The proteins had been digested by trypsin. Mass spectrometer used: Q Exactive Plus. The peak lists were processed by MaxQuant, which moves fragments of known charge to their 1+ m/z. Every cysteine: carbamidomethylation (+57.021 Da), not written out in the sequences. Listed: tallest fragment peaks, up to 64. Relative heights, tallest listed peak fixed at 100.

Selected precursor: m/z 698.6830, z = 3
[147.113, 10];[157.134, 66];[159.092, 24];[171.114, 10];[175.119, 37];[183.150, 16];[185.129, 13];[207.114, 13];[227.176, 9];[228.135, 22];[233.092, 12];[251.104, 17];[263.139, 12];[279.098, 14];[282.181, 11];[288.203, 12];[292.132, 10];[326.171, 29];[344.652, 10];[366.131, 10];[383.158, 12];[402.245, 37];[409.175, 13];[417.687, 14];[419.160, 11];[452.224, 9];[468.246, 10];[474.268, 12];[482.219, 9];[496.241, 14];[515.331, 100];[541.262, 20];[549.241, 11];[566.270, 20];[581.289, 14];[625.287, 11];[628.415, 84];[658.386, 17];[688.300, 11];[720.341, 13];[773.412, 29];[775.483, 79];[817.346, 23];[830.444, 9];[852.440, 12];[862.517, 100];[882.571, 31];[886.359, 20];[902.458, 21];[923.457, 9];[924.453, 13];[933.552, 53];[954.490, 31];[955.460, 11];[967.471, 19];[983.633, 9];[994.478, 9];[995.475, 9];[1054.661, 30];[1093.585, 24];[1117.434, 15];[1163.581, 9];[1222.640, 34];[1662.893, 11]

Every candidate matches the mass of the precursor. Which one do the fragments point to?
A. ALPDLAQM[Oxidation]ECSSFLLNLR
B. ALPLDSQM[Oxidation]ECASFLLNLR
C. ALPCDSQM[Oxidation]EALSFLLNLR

Result: B, ALPLDSQM[Oxidation]ECASFLLNLR. Count the b and y ions that match: 10 for A, 12 for B and 10 for C.

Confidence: 99%
Assignments:
| m/z | ion |
|---|---|
| 175.119 | y1 +R |
| 288.203 | y2 +L |
| 402.245 | y3 +N |
| 515.331 | y4 +L |
| 628.415 | y5 +L |
| 775.483 | y6 +F |
| 862.517 | y7 +S |
| 933.552 | y8 +A |
| 1093.585 | y9 +C |
| 955.460 | y16²⁺ |
| 185.129 | b2 +AL |
| 282.181 | b3 +P |
| 923.457 | y16-CH4SO²⁺ |
| 157.134 | a2 |
| 227.176 | int(LL) |
| 228.135 | int(LN) |
| 326.171 | int(PLD) |
| 541.262 | int(PLDSQ) |
| 688.300 | int(PLDSQM[Oxidation]) |